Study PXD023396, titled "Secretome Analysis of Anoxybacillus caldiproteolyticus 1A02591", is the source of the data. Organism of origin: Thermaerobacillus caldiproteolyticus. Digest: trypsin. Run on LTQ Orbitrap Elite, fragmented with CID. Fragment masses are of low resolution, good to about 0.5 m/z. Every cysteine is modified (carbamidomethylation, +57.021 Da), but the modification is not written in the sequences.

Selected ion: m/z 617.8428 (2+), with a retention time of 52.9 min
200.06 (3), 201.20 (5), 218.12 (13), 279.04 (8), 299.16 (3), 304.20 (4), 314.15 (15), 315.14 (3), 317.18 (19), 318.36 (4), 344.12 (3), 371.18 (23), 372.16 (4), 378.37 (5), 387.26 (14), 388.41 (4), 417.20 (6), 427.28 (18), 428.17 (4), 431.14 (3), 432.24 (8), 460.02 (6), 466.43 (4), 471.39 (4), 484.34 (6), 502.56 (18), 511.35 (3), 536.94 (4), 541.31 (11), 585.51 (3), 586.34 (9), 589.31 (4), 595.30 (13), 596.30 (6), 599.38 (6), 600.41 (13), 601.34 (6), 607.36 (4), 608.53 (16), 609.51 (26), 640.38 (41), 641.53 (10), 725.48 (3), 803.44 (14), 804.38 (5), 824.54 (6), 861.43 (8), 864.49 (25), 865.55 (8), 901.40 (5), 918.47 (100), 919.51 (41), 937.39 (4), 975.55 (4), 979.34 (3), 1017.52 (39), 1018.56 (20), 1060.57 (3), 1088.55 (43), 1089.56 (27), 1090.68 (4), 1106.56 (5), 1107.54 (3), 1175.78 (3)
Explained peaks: y2 218.12 | y3 317.18 | y4 432.24 | y5 595.30 | y8 864.49 | b3 371.18 | b5 541.31 | b6 640.38 | b7 803.44 | b8 918.47 | b9 1017.52 | b10 1088.55 | y2-H2O 200.06 | y2-NH3 201.20 | y3-H2O 299.16 | b8-NH3 901.40 | b3+i 372.16 | y5+i 596.30 | b6+i 641.53 | b7+i 804.38 | y8+i 865.55 | b8+i 919.51 | b9+i 1018.56 | b10+i 1089.56
Peptide candidates:
#1 RVDVAVYDVAK (prob. 99%)
Molecular formula: C55H91N15O17
Calculated monoisotopic mass: 1233.6717 Da
Error: -0.6 ppm
Intensity explained: 64%
Bond coverage: 7 of 10
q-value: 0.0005
Taxon: Thermaerobacillus caldiproteolyticus
Precursor neutral mass: 1233.671 Da